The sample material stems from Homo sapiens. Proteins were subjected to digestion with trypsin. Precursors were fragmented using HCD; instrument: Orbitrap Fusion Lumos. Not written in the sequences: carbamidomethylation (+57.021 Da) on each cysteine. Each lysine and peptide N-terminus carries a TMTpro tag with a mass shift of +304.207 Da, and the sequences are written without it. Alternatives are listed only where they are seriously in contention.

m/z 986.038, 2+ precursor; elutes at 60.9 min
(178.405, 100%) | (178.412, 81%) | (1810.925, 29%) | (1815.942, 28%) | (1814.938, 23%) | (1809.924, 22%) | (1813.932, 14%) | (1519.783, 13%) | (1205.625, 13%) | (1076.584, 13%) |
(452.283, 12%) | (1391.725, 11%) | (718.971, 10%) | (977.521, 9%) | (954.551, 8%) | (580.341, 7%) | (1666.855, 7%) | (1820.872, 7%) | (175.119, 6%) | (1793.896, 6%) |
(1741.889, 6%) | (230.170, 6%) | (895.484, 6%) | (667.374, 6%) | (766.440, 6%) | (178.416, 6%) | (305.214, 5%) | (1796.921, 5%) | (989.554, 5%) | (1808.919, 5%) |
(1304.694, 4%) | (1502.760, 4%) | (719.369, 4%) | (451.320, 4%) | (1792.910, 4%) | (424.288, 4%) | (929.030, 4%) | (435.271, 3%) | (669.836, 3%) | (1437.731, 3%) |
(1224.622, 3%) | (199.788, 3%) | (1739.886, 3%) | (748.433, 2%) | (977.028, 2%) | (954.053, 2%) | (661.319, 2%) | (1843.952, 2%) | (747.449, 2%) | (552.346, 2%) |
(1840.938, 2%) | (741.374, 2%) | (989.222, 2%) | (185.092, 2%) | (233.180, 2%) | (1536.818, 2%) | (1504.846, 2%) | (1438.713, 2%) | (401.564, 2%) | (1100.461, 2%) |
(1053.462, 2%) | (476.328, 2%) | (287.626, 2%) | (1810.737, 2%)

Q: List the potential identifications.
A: {"FQSVESGANNVVFIR": "99%"}

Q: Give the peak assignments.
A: 175.119 is y1; 305.214 is cleaved tag; 424.288 is a1; 435.271 is y3; 452.283 is b1; 552.346 is a2; 580.341 is b2; 667.374 is b3; 747.449 is y6; 748.433 is b4-18; 766.440 is b4; 895.484 is b5; 977.028 is parent-18^2+; 977.521 is parent-17^2+; 989.554 is y9; 1076.584 is y10; 1205.625 is y11; 1224.622 is b9; 1304.694 is y12; 1391.725 is y13; 1437.731 is b11; 1502.760 is y14-17; 1519.783 is y14

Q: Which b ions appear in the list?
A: b1, b2, b3, b4, b5, b9 and b11.